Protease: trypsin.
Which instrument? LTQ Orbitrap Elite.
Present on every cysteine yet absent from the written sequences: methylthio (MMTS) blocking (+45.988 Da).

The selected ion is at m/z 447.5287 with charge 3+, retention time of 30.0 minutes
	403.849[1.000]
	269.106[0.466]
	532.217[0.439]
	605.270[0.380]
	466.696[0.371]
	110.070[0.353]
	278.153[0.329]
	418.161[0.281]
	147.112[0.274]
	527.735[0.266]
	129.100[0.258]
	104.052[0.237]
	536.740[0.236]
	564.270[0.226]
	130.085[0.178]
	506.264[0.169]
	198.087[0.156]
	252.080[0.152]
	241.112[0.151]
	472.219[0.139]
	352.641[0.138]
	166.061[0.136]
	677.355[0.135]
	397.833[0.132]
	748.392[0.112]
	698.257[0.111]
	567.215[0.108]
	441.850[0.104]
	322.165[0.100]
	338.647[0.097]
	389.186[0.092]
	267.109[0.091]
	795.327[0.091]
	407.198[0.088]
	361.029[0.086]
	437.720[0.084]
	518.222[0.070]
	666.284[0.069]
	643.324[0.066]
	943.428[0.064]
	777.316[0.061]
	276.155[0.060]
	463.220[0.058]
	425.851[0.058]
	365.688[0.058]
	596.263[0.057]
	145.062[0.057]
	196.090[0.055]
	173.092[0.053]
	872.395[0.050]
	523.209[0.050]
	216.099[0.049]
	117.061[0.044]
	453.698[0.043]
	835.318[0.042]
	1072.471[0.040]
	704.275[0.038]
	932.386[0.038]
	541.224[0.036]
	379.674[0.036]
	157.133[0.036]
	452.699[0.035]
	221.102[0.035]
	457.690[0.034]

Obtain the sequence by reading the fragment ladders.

Precursor m/z 447.5287 at 3+ works out to 1339.564 Da neutral mass.

y ladder (C-terminus first), start = water + proton (19.018):
y1 147.112: +128.094 = K
y2 278.153: +131.041 = M
y3 407.198: +129.045 = E
y4 506.264: +99.066 = V
y5 643.324: +137.060 = H
y7 872.395: +229.071 = perhaps D + N (order unknown)
y8 943.428: +71.033 = A
y9 1072.471: +129.043 = E
How far from the last y ion to MH+? 268.10 = perhaps H + M (order unknown)

b fragments, read from the N-terminus, starting with one proton (1.007):
b2 269.106: +268.099 = perhaps H + M (order unknown)
b(n) 698.257: +429.151 = a gap, left open
b(n) 835.318: +137.061 = H

These steps get as far as {268.099}EA{229.071}HVEMK, leaving the gaps open.

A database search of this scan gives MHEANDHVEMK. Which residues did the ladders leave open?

268.099: MH, 268.099 by calculation
229.071: ND, 229.070 by calculation
Whole peptide: calculated 1339.565 Da, measured 1339.564.

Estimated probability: 0.99
Peaks accounted for: y1 (147.11), y2 (278.15), y3 (407.20), y4 (506.26), y5 (643.32), y5++ (322.17), y6++ (379.67), y7 (872.40), y8 (943.43), y8++ (472.22), y9 (1072.47), y9++ (536.74), y10++ (605.27), y10+++ (403.85), b2 (269.11), b6 (698.26), b7 (835.32), b7++ (418.16), b9++ (532.22), y1-NH3 (130.09), y3-H2O (389.19), y9-H2O++ (527.74), y10-H2O++ (596.26), b9-H2O++ (523.21), a2 (241.11), precursor-NH3+++ (441.85), HE internal (267.11), M immonium (104.05), H immonium (110.07)